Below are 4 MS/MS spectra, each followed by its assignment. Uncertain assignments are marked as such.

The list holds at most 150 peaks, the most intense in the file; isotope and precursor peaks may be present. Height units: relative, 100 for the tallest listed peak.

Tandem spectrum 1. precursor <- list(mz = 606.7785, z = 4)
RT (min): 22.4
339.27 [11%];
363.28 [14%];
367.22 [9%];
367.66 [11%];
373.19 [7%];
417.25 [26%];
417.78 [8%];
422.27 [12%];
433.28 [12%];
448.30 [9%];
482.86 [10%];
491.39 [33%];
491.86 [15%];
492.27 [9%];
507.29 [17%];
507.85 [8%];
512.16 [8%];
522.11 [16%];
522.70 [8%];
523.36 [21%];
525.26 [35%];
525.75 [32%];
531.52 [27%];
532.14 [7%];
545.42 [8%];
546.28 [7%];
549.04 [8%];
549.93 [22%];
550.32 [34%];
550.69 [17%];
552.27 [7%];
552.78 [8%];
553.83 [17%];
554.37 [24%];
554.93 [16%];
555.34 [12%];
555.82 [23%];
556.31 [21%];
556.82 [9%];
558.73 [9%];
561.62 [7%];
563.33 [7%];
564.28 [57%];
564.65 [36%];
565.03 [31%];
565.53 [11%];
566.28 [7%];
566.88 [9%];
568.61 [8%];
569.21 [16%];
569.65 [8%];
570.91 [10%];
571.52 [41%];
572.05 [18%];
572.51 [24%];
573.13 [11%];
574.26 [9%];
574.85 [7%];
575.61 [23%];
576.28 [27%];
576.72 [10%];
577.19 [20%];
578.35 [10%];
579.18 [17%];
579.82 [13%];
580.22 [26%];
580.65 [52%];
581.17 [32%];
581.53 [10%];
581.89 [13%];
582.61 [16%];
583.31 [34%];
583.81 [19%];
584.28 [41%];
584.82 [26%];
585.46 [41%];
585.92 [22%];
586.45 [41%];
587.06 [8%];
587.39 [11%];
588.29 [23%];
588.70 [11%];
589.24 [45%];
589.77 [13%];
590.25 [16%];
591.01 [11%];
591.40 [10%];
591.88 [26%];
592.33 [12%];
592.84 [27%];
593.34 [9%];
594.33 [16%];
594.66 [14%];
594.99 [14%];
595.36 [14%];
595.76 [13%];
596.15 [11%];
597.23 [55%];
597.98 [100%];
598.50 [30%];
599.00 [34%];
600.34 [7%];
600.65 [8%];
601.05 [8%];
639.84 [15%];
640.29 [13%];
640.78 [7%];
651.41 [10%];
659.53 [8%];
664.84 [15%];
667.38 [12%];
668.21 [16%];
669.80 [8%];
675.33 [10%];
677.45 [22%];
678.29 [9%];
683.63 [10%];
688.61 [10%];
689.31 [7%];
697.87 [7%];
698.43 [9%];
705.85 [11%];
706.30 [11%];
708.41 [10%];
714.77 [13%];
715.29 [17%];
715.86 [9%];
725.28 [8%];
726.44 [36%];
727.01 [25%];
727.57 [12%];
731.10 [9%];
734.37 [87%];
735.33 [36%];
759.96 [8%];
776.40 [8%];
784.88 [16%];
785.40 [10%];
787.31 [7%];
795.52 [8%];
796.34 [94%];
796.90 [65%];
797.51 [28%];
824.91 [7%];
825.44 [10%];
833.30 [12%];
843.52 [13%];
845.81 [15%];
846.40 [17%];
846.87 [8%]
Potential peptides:
1. HQGVM(+15.99)VGMGQKD(+57.02)SYVGDEAQSK (45%)
2. HQGVM(+15.99)VGMGQK(+57.02)DSYVGDEAQSK (15%)
3. HQGVM(+15.99)VGM(+57.02)GQKDSYVGDEAQSK (10%)
Peak identities, assuming the first:
796.34	b(14)²⁺
734.37	y(7)
585.46	b(11)²⁺
735.33	y(7) iso1
677.45	y(6)
569.21	b(5)
833.30	y(8)
433.28	y(4)
422.27	b(4)
678.29	y(6) iso1
725.28	b(7)
552.27	b(5)-NH3

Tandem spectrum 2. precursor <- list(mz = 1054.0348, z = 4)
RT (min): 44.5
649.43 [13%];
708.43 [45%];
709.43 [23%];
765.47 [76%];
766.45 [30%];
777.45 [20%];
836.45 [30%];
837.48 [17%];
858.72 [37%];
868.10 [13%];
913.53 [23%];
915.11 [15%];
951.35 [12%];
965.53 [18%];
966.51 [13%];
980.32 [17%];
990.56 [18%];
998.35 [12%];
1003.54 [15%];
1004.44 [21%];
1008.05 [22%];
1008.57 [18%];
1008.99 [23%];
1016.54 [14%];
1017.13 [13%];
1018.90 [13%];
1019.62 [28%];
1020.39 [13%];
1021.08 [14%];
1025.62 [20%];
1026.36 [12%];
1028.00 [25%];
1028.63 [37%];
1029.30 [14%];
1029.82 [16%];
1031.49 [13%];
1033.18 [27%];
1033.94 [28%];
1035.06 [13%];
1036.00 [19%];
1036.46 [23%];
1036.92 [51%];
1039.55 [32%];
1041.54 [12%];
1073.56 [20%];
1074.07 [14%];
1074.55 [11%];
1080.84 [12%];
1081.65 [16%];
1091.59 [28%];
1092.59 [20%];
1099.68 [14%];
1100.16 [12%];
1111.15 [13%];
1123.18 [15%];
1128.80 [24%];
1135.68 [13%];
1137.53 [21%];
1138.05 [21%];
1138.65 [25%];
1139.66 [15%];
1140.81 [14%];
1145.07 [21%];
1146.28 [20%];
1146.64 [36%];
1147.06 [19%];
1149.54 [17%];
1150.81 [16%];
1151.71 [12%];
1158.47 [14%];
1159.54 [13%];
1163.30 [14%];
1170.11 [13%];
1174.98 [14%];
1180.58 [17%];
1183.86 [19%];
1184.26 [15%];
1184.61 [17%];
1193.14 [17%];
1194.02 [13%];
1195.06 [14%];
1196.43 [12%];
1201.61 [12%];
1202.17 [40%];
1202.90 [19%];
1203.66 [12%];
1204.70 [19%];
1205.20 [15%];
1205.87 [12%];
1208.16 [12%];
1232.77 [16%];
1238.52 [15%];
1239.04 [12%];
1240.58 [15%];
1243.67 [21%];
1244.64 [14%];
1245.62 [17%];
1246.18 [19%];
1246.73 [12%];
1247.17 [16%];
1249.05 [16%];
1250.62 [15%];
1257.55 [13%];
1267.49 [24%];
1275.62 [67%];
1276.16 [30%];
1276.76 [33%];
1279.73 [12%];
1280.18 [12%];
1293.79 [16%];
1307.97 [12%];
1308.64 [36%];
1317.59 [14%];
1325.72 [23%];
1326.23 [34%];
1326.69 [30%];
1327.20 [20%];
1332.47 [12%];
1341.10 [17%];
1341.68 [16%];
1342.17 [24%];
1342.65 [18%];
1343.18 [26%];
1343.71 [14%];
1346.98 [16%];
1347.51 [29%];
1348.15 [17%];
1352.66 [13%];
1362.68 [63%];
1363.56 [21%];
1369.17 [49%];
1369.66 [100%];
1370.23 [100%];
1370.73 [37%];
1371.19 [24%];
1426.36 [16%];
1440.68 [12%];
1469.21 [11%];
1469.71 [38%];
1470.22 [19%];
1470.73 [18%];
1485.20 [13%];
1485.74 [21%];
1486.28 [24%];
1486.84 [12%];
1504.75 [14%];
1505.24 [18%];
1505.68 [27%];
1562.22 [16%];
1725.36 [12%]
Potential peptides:
1. KYSVWIGGSILASLSTFQ(+0.98)QMWISKQEYDEAGPSIVHR (30%)
2. KYSVWIGGSILASLSTFQQ(+0.98)MWISKQEYDEAGPSIVHR (30%)
3. KYSVWIGGSILASLSTFQQMWISKQEYDEAGPSIVHR as its M+1 isotope (20%)
4. KYSVWIGGSILASLSTFQQMWISKQ(+0.98)EYDEAGPSIVHR (15%)
Peak identities, assuming the first:
1369.66	y(23)²⁺
765.47	y(7)
1275.62	y(21)²⁺ or b(12)
1362.68	b(13) or y(36)³⁺
708.43	y(6)
1202.17	y(20)²⁺
1469.71	y(25)²⁺
1146.64	y(31)³⁺
1326.23	y(22)²⁺
836.45	y(8)
766.45	y(7) iso1
1091.59	b(10)
709.43	y(6) iso1
1485.74	b(26)²⁺
1243.67	y(11)
1137.53	y(19)²⁺
1073.56	y(18)²⁺ or b(10)-H2O
777.45	b(6)
1092.59	b(10) iso1
1204.70	b(11)
965.53	y(9)
1505.24	y(26)²⁺
837.48	y(8) iso1
1193.14	b(21)²⁺ or y(20)-H2O²⁺
1426.36	y(24)²⁺
1244.64	y(11) iso1
966.51	y(9) iso1
1100.16	b(20)²⁺

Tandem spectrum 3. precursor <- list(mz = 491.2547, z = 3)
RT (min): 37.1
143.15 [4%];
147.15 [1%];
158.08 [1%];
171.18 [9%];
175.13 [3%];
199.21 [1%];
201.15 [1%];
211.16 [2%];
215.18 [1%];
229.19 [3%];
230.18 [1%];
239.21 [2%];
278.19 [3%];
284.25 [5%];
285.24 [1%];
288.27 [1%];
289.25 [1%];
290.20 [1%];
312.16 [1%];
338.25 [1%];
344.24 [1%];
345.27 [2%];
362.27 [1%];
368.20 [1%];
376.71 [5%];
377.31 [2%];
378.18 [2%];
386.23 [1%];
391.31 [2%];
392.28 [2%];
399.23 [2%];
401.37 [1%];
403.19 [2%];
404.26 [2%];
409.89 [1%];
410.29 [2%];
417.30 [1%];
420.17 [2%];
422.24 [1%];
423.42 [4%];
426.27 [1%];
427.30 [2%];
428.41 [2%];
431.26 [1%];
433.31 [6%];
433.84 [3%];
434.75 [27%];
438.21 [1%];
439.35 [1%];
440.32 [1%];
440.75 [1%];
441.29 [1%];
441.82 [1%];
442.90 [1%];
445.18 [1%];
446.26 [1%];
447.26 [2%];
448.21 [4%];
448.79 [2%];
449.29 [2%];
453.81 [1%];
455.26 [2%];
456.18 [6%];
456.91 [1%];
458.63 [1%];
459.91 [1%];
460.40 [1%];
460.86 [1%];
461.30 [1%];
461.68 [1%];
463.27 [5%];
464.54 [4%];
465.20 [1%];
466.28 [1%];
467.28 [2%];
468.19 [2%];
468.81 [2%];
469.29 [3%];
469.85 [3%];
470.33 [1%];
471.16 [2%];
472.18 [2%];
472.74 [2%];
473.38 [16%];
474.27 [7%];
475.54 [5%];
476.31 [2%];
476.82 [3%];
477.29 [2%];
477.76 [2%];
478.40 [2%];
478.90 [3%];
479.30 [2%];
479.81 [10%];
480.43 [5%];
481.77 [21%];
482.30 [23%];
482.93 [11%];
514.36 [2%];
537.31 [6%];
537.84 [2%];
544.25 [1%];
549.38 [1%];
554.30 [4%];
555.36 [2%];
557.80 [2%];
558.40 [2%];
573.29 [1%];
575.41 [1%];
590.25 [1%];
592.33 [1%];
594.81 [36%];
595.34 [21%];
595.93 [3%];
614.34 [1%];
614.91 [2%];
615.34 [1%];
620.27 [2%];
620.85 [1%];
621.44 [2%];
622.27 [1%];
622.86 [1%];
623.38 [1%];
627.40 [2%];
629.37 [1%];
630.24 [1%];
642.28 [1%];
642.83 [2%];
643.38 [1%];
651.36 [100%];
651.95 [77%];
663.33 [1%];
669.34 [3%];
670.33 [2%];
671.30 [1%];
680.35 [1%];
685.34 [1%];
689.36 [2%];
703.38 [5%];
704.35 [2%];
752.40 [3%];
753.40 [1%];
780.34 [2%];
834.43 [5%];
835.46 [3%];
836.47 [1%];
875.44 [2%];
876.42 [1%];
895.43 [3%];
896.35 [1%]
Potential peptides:
1. GLLDDLRND(+57.02)LDR (65%)
2. GLLDDLRNDLD(+57.02)R (10%)
Peak identities, assuming the first:
651.36	y(10)²⁺
594.81	y(9)²⁺
434.75	y(10)³⁺
479.81	y(7)²⁺
171.18	b(2)
537.31	y(8)²⁺
284.25	b(3)
143.15	a(2)
175.13	y(1)
392.28	b(7)²⁺
514.36	b(5)
399.23	b(4)

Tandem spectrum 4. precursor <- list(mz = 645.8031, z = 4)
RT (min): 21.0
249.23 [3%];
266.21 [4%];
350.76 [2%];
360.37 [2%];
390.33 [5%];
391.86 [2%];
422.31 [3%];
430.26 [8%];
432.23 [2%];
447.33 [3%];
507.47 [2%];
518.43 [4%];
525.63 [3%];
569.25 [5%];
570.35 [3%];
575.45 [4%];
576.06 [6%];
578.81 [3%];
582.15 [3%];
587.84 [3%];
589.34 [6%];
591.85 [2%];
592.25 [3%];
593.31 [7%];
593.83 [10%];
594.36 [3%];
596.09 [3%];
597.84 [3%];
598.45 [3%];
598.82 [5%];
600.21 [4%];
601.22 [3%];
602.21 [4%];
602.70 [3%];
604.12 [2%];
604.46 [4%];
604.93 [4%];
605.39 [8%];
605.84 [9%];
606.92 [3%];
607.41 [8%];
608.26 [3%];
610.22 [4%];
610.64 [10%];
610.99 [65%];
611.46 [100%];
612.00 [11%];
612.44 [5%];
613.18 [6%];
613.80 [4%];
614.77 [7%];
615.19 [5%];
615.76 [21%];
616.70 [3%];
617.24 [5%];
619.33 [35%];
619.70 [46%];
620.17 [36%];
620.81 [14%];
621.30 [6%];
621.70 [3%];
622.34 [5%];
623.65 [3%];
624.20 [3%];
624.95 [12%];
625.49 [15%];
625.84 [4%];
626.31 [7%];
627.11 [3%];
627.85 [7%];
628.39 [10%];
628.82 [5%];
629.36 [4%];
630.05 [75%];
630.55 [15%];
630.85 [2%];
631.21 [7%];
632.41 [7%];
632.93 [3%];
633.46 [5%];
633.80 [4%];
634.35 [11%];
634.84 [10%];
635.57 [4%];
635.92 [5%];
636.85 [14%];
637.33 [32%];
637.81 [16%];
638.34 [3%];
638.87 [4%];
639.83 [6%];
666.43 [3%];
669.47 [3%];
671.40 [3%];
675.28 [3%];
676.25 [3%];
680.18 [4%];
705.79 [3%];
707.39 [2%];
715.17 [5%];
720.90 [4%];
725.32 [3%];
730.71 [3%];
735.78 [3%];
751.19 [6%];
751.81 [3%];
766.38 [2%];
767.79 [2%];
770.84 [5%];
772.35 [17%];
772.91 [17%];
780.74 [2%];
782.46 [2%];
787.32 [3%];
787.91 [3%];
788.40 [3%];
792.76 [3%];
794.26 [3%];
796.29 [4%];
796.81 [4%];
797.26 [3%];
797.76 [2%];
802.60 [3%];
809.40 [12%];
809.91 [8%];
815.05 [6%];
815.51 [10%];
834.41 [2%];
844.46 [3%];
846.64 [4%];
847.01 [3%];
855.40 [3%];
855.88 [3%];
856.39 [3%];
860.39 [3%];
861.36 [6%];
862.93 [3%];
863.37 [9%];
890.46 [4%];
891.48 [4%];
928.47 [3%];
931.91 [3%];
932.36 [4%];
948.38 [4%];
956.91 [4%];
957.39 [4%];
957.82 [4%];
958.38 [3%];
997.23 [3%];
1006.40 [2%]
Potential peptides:
1. HQGVM(+15.99)VGMGQK(+57.02)DSYVGDEAQSKR (45%)
2. HQGVM(+15.99)VGMGQKD(+57.02)SYVGDEAQSKR (20%)
Peak identities, assuming the first:
611.46	y(11)-H2O²⁺
620.17	y(11)²⁺
619.33	y(16)³⁺
815.51	y(7)-H2O or y(22)³⁺
863.37	y(15)²⁺
589.34	y(5)
569.25	b(5)
390.33	y(3)
890.46	y(8)
266.21	b(2)
856.39	b(8)
422.31	b(4)
725.32	b(7)

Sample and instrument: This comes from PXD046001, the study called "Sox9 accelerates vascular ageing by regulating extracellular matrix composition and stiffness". Sample source (organism): Homo sapiens. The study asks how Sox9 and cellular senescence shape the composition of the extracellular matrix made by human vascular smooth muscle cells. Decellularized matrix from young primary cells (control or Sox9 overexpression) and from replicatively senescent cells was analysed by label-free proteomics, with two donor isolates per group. The peptides result from digestion with trypsin. Source instrument: Orbitrap Fusion Lumos. Fragments were measured at unit resolution, so match them within 0.5 m/z.